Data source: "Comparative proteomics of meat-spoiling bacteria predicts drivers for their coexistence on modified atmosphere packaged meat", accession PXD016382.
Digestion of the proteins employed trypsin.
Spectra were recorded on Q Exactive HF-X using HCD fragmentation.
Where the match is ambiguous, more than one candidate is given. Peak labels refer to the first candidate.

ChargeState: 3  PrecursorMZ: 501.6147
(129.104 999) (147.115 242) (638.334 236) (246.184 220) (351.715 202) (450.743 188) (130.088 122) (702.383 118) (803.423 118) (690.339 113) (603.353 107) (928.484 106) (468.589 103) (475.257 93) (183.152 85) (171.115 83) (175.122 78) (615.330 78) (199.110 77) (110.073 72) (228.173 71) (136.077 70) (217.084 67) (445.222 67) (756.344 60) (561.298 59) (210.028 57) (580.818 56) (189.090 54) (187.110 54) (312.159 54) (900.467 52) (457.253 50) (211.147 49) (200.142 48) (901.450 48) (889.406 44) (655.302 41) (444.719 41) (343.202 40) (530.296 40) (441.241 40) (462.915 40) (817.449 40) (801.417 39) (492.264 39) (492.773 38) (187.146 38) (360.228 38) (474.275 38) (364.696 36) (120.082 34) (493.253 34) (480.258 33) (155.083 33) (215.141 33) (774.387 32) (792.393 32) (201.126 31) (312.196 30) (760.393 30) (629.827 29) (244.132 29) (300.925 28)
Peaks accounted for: y1 at 147.115 | y2 at 246.184 | y3 at 360.228 | y4 at 475.257 | y5 at 603.353 | y6(2+) at 351.715 | y7 at 817.449 | y9(2+) at 530.296 | y10(2+) at 580.818 | y11(2+) at 638.334 | y12(2+) at 702.383 | y12(3+) at 468.589 | b2 at 228.173 | b3 at 343.202 | b8(2+) at 450.743 | y1-H2O at 129.104 | y1-NH3 at 130.088 | y8-H2O at 928.484 | b2-NH3 at 211.147
Best candidate: VKDTIT(+27.99)DVKDNVK
Chance of being right: 85%
Chemical formula: C64H111N17O24
Monoisotopic mass: 1501.7988 Da
Intensity explained: 57%
Bonds covered: 11 of 12
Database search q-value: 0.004
Neutral mass: 1501.822 Da
Order not fixed by the main ion series: I5-T6